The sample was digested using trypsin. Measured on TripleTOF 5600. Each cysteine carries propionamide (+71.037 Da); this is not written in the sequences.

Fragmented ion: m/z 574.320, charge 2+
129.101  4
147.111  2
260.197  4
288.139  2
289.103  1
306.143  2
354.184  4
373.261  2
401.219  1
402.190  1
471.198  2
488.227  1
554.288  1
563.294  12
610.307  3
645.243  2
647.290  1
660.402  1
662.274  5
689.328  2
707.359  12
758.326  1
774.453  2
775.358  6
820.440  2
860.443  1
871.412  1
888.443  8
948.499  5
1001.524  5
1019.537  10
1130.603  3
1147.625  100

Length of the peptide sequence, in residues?
Residue count: 9.

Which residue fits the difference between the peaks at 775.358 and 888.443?
The gap amounts to 113.085; the matching residue is leucine or isoleucine (L/I) at residue mass 113.084.

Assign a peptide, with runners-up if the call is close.
KACNCLLLK (0.99)

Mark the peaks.
129.101 y1-H2O, 147.111 y1, 260.197 y2, 401.219 int. CLL, 471.198 b4-NH3, 488.227 b4, 645.243 b5-NH3, 662.274 b5, 758.326 b6-NH3, 774.453 y6, 775.358 b6, 860.443 a7, 871.412 b7-NH3, 888.443 b7, 948.499 y7, 1001.524 b8, 1019.537 y8, 1147.625 p

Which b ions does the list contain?
b4, b5, b6, b7 and b8.

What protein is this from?
phosphopyruvate hydratase (A0A8C4EKC8), residues 418 to 426; number of other genes with the same peptide: 21.

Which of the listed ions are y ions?
y1, y2, y6, y7 and y8.